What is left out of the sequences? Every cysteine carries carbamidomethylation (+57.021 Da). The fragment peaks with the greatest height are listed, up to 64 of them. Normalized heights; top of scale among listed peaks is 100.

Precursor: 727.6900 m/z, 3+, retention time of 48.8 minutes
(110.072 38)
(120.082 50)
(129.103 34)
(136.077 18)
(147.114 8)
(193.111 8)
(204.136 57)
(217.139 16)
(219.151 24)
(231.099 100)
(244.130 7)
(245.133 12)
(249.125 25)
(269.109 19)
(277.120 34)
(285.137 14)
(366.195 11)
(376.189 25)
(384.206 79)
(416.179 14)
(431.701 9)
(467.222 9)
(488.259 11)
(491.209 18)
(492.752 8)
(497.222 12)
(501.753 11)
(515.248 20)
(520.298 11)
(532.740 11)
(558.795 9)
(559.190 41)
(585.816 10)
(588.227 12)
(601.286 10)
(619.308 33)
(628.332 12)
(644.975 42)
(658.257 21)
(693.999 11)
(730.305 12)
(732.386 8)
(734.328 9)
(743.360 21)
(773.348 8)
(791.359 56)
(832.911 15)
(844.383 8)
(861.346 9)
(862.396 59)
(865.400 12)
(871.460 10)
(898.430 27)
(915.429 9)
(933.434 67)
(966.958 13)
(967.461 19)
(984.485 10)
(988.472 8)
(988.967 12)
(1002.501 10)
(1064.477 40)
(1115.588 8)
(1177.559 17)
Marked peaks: y1 147.114, y2 204.136, y4 376.189, y5 491.209, y6 619.308, y8 791.359, y9 862.396, y9++ 431.701, y10 933.434, y10++ 467.222, y11 1064.477, y11++ 532.740, y12 1177.559, y1-H2O 129.103, y8-H2O 773.348, y9-H2O 844.383, y10-H2O 915.429, internal-GDKD 416.179
Leading candidate: DLSAKETKMLMAAGDKDGDGK
Conf.: 0.90
Modifications: none
Chemical formula: C89H153N25O34S2
Calculated monoisotopic mass: 2180.0453 Da
Precursor mass error: +1.3 ppm
Explained intensity: 35%
Bonds covered: 10 of 20
Protein: Parvalbumin alpha (PVALB, P20472)
Residues: 77-97
Species: Homo sapiens
Residues the ladder does not order: D1-M9, G14-D15, G18-D19

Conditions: The sample analysed here came from Homo sapiens. Digestion was done with trypsin. Fragmentation was done with HCD.